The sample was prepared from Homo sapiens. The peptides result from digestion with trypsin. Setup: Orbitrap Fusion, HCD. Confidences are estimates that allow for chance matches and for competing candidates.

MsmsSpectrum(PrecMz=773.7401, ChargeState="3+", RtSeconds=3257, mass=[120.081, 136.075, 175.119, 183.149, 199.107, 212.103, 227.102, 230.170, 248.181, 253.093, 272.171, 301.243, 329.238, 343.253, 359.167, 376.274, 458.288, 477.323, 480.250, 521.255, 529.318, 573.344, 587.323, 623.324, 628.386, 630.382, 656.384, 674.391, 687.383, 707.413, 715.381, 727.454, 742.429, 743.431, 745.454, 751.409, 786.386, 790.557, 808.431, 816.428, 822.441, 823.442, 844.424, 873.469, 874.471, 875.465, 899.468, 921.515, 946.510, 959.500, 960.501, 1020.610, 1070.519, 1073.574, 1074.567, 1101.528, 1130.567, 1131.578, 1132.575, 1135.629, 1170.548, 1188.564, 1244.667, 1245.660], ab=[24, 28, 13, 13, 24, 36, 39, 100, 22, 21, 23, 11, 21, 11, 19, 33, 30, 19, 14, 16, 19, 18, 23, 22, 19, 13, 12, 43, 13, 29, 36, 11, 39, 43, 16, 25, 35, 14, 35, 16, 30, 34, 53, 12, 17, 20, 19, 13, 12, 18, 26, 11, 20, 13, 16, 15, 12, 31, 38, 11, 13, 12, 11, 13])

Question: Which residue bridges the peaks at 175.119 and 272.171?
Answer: The observed gap, 97.052, agrees with the residue mass of proline (P), 97.053.

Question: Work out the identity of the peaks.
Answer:
y(1) 175.119
y(2) 272.171
y(7) 751.409
y(8) 808.431
y(9) 921.515
b(3) 623.324
b(4) 786.386
b(5) 899.468
b(7) 1101.528
b(8) 1188.564
b(8)-H2O 1170.548
imm(Y) 136.075
cleaved tag 230.170

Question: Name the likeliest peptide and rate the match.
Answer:
1. (+229.16)-ETYYLSDSPLLGPPVGEPR, firm, 99%

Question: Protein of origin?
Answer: G2 and S phase-expressed protein 1 (GTSE1, Q9NYZ3), residues 164 to 182.

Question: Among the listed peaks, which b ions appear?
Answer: b3, b4, b5, b7 and b8.

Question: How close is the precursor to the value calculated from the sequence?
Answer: Referenced to the computed m/z of 773.7405, the error is -0.5 ppm.

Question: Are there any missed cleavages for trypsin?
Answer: Missed sites: 0.